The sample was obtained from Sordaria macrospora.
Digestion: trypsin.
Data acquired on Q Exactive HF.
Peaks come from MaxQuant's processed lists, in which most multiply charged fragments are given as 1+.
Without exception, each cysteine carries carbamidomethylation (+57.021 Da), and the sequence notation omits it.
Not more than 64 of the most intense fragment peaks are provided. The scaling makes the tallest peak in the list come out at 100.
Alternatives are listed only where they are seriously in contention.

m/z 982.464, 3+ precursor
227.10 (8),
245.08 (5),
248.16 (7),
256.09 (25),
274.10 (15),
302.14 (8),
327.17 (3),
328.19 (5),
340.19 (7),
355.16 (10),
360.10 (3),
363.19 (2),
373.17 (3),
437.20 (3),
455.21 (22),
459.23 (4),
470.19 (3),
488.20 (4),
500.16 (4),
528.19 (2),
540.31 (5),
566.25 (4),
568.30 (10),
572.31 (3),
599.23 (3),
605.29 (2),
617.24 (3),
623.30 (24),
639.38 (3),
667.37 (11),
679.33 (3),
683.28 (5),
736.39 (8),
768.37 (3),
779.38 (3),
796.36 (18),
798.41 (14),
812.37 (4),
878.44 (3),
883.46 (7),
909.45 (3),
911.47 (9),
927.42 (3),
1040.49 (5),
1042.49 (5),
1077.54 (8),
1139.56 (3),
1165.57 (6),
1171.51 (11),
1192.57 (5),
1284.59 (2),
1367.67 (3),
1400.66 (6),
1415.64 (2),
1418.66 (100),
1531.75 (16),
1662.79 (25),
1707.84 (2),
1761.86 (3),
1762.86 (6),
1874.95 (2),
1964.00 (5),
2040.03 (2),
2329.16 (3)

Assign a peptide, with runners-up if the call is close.
DASVDEPELDLVMIPEDGHFLPYDTK
Conf.: 99%

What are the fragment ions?
227.10 is int(EP) | 245.08 is int(DE) | 248.16 is y2 | 256.09 is b3-H2O | 274.10 is b3 | 302.14 is int(SVD) | 328.19 is int(DLV) | 340.19 is int(PEL) | 355.16 is b4-H2O | 363.19 is y3 | 373.17 is b4 | 455.21 is int(PELD) | 470.19 is b5-H2O | 488.20 is b5 | 568.30 is int(PELDL) | 599.23 is b6-H2O | 605.29 is y5-H2O | 617.24 is b6 | 623.30 is y5 | 667.37 is int(PELDLV) | 683.28 is int(PEDGHF) | 736.39 is y6 | 883.46 is y7 | 1077.54 is y9 | 1192.57 is y10 | 1400.66 is y12-H2O | 1418.66 is y12 | 1531.75 is y13 | 1662.79 is y14 | 1761.86 is y15 | 1762.86 is y15 isotope | 1874.95 is y16 | 2329.16 is y20

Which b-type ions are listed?
b3, b4, b5 and b6.

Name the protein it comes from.
Pru domain-containing protein (SMACR_05728, A0A8S8ZEJ6), residues 51 to 76.

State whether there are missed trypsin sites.
No site was missed.

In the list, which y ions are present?
y2, y3, y5, y6, y7, y9, y10, y12, y13, y14, y15, y16 and y20.